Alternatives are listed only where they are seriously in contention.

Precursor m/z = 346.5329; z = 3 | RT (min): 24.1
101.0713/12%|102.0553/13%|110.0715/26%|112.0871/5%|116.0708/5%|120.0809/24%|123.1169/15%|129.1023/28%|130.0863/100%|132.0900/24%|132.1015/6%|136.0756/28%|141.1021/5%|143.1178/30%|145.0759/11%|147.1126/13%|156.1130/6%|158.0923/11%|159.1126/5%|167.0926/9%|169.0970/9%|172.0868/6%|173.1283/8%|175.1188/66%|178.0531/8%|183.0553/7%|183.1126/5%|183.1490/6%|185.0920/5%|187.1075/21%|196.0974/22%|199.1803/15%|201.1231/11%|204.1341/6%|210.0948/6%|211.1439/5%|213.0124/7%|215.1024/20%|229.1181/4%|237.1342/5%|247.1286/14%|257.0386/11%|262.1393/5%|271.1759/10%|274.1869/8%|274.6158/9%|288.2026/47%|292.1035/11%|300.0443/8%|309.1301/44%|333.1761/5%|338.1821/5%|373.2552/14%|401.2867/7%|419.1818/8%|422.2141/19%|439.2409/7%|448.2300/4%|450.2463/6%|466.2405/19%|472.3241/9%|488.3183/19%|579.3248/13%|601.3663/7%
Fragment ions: y1 +R (175.1188), y2 +I (288.2026), y3 +I (401.2867), y4 +S (488.3183), b2 +NH[Carbamidomethyl] (309.1301), b3 +I (422.2141), y1-NH3 (158.0923), y2-NH3 (271.1759), b2-NH3 (292.1035), Imm-Q (101.0713), Imm-H (110.0715), Imm-R-NH3 (112.0871)
Rank 1: NH[Carbamidomethyl]IQSIIR
Chance of being right: 45%
Alternative assignments: [Carbamidomethyl]-NHIQSIIR (30%)
Same sequence; the site is what is uncertain.

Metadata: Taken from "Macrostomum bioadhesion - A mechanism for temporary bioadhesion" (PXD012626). The sample derives from Macrostomum lignano. Conditions of this sample: strain: DV1; material: adhesive footprints. enzyme=trypsin. For these measurements the instrument was Q Exactive and fragmentation was done by HCD.